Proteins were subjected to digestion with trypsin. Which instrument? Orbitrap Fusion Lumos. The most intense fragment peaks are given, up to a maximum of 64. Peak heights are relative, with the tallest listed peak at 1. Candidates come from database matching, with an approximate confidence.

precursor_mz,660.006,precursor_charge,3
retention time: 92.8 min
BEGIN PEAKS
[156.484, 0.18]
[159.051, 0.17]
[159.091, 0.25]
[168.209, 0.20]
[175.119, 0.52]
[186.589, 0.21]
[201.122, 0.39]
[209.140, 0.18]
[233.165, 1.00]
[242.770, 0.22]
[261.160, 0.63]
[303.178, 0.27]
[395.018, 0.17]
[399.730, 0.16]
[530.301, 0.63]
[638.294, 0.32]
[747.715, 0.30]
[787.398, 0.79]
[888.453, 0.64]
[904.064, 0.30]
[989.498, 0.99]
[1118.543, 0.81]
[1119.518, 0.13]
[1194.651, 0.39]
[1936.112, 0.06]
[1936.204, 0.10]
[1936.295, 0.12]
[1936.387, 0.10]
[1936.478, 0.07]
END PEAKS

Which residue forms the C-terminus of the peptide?
Arginine (R).

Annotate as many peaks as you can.
- y1, 175.119
- y2, 303.178
- y4, 530.301
- y6, 787.398
- y7, 888.453
- y9, 1118.543
- b2, 261.160
- b9, 989.498
- a2, 233.165
- int. LS, 201.122
- Imm-W, 159.091

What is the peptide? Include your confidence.
LFVGGLSWETTQENLQR, confident

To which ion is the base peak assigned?
The ion a2 accounts for m/z 233.165: the first 2 residues (LF), charge 1+, minus CO.

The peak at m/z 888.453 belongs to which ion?
m/z: 888.453 | Ion: y7 | Description: the last 7 residues (TQENLQR), charge 1+

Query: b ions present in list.
b2 and b9.

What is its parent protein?
RRM domain-containing protein (g.18244, A0A1B6FQU0, Cuerna arida), residues 32 to 48; number of other genes with the same peptide: 14.